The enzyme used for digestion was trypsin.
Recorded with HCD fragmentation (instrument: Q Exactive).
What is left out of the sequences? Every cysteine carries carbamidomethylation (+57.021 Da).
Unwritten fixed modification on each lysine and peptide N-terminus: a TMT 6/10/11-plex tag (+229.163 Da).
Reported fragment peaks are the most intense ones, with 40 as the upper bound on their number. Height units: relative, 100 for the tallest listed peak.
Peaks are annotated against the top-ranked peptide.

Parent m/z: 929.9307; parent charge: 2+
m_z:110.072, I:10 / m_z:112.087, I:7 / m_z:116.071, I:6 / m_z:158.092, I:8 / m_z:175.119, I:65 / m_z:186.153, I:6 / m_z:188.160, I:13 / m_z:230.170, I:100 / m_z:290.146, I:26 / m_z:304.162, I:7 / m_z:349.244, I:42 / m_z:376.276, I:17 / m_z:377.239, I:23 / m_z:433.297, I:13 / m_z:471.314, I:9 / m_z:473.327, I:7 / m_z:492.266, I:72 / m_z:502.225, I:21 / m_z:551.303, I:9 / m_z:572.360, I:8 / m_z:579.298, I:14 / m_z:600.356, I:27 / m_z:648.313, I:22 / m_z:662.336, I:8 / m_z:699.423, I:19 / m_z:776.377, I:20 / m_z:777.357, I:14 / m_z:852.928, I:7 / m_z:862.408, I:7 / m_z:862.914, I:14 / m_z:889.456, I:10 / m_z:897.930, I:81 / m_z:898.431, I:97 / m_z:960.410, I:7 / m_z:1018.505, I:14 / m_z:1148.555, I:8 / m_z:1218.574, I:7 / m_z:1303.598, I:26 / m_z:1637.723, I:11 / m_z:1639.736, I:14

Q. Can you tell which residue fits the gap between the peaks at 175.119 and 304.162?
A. They sit 129.043 apart, and that matches glutamate (E) (residue mass 129.043).

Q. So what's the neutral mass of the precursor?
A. The calculation (m/z − 1.00728) × 2 returns 1857.847 Da.

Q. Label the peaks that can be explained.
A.
230.17 intact tag
898.43 prec-CH4SO^2 isotope
897.93 prec-CH4SO^2
492.27 b2
175.12 y1
349.24 a1
1303.60 y11-CH4SO
377.24 b1
648.31 y5
776.38 b5-CH4SO
579.30 b3
777.36 y6
1018.51 b7-CH4SO
889.46 b6-CH4SO
551.30 a3
662.34 b4-CH4SO
158.09 y1-NH3
304.16 y2
112.09 imm(R-NH3)

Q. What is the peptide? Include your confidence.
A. FDSM[Oxidation]NLEEACLER (99%)

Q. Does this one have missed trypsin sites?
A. None were missed.

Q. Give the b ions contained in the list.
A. b1, b2 and b3.

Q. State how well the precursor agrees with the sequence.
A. Theory gives m/z 929.9293; the error is then +1.5 ppm.